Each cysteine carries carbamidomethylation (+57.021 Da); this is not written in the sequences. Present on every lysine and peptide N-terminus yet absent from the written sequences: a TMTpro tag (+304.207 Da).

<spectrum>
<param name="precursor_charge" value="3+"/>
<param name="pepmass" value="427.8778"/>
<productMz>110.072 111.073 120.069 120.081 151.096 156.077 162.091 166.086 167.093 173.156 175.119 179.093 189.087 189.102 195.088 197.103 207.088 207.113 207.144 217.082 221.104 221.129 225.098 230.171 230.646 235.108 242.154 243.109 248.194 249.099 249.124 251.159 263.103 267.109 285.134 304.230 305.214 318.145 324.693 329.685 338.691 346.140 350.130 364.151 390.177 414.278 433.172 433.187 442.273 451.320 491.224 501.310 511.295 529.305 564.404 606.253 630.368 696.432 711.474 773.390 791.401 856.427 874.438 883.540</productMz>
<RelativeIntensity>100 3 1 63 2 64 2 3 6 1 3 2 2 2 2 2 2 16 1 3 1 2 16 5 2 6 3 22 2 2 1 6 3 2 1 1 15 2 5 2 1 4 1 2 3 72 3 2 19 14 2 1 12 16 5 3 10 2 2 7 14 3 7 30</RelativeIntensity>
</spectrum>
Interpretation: HSFDTFSH
Confidence: 99%
Theoretical neutral mass: 1280.6110 Da
Share of listed intensity explained: 78%
Bond coverage: 7 of 7
From protein: Aldehyde dehydrogenase family 3 member A2 (ALDH3A2, P51648)
Protein positions: 414-421
Fragment ions:
156.077 → y1+
243.109 → y2+
390.177 → y3+
491.224 → y4+
606.253 → y5+
442.273 → b1+
529.305 → b2+
338.691 → b3++
791.401 → b4+
225.098 → y2-H2O+
511.295 → b2-H2O+
329.685 → b3-H2O++
773.390 → b4-H2O+
874.438 → b5-H2O+
414.278 → a1+
501.310 → a2+
189.087 → int. DT-CO
207.113 → int. SF-CO
217.082 → int. DT
221.129 → int. TF-CO
235.108 → int. SF
249.124 → int. TF
263.103 → int. FD
346.140 → int. FDT-H2O
364.151 → int. FDT
110.072 → imm(H)
120.081 → imm(F)
305.214 → tag ion

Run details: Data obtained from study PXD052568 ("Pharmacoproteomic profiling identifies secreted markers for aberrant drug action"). The sample originates from Homo sapiens. Proteins were digested with trypsin.